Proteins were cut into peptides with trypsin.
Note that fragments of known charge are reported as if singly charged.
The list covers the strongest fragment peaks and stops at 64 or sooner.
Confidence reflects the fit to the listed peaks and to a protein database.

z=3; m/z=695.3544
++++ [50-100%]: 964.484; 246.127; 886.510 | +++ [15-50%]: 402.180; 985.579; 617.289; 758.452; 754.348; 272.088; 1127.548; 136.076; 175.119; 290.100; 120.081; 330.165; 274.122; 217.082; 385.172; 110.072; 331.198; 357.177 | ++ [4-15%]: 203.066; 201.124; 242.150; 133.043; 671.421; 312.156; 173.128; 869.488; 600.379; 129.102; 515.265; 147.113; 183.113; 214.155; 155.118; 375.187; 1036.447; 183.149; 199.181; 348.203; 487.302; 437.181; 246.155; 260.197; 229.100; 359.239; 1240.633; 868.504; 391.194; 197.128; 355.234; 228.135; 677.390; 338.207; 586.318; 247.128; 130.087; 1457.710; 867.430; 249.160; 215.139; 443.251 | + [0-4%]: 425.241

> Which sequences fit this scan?
C(+57.02)LQLISELYPIHPESER (99%)

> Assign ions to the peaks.
175.119: y(1)
391.194: y(3)
617.289: y(5)
754.348: y(6)
867.430: y(7)
964.484: y(8)
1127.548: y(9)
1240.633: y(10)
274.122: b(2)
402.180: b(3)
515.265: b(4)
133.043: a(1)
246.127: a(2)
173.128: internal-IS-CO
183.113: internal-IS-H2O
201.124: internal-IS
214.155: internal-LQ-CO
217.082: internal-SE
242.150: internal-LQ
312.156: internal-ISE-H2O
330.165: internal-ISE
348.203: internal-PIH
355.234: internal-LQL
443.251: internal-LISE
110.072: imm. H
136.076: imm. Y

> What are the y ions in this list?
y1, y3, y5, y6, y7, y8, y9 and y10.

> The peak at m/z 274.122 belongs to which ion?
Ion: b(2). m/z: 274.122. Corresponds to the first 2 residues (CL), charge 1+.

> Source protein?
SFRICE_020427 (SFRICE_020427, A0A2H1WH17, Spodoptera frugiperda), residues 228 to 244; it is shared, with other genes numbering 1.

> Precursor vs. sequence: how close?
The m/z should be 695.3542 in theory, so the error is +0.3 ppm.